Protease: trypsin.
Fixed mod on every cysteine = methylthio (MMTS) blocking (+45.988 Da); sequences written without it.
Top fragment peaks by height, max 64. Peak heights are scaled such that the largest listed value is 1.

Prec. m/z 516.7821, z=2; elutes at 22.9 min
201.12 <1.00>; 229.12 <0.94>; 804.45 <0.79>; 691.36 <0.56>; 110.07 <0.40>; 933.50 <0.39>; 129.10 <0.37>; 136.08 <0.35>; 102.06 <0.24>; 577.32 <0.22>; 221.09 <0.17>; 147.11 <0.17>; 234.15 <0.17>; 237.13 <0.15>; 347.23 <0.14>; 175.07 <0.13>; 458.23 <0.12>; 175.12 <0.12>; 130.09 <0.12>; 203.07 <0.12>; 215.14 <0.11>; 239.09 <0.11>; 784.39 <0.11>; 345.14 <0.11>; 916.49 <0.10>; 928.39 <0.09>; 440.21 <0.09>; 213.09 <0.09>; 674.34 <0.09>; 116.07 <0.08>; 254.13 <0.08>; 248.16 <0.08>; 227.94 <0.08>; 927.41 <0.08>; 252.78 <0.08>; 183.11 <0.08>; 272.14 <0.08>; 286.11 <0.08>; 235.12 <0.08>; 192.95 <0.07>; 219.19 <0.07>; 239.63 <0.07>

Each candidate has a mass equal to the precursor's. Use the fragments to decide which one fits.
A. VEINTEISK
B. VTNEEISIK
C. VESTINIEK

The answer is A, VEINTEISK. Matched fragment ions of the b and y series: 8 for A, 4 for B and 4 for C.

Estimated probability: 0.99
Assignments:
* 102.06 = Imm-E
* 129.10 = y1-H2O
* 130.09 = y1-NH3
* 147.11 = y1
* 201.12 = a2
* 229.12 = b2
* 234.15 = y2
* 345.14 = internal NTE
* 347.23 = y3
* 458.23 = internal EINT
* 577.32 = y5
* 674.34 = y6-NH3
* 691.36 = y6
* 804.45 = y7
* 933.50 = y8